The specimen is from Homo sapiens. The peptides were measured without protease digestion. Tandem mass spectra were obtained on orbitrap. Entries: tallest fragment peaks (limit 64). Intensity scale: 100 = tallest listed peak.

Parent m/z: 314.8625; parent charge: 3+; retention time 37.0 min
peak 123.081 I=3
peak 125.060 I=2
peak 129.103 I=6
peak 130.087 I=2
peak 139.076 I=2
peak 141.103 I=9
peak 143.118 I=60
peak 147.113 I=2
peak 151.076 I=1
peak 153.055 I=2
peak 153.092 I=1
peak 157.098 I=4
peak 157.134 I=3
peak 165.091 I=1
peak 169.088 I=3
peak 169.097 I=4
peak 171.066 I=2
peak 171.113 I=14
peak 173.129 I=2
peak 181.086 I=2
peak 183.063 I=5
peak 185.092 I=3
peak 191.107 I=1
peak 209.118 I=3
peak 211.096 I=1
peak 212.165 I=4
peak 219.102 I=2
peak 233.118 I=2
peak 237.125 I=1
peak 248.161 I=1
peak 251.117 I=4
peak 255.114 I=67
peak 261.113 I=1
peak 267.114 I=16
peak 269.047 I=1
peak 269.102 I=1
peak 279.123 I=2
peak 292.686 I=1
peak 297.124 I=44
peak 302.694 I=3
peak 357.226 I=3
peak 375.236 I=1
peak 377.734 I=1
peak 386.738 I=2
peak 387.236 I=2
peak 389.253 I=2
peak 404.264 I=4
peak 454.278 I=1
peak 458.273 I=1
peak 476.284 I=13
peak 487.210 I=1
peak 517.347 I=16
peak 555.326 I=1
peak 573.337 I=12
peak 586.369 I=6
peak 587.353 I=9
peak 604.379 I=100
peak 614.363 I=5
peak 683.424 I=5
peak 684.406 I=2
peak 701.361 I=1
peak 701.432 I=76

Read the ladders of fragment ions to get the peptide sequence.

The precursor at m/z 314.8625, charge 3+, has a neutral mass of 941.566 Da.

Take water plus a proton (19.018) as the start and read the y series from the C-terminus:
y1 147.113: +128.095 = K
y2 248.161: +101.048 = T
y3 404.264: +156.103 = R
y4 517.347: +113.083 = L/I
y5 604.379: +87.032 = S
y6 701.432: +97.053 = P
MH+ - last y ion: 241.14 = a gap (could be L/I + Q, in either order)

These singly charged ions give only part of the sequence: (241.14 Da)PSLRTK. Each L may be isoleucine.

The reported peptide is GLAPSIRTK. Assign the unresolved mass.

GLA accounts for the 241.14 gap (calc. 241.143).
Total: 941.566 Da calculated, 941.566 Da from the precursor.

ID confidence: 0.99
Peak labels: 147.113 = y1+, 248.161 = y2+, 404.264 = y3+, 517.347 = y4+, 604.379 = y5+, 302.694 = y5++, 701.432 = y6+, 386.738 = y7++, 171.113 = b2+, 129.103 = y1-H2O+, 130.087 = y1-NH3+, 387.236 = y3-NH3+, 586.369 = y5-H2O+, 587.353 = y5-NH3+, 683.424 = y6-H2O+, 684.406 = y6-NH3+, 377.734 = y7-H2O++, 143.118 = a2+, 141.103 = internal AP-CO, 157.098 = internal PS-CO, 169.097 = internal AP, 185.092 = internal PS, 357.226 = internal SIR, 454.278 = internal PSIR, 458.273 = internal SIRT, 555.326 = internal PSIRT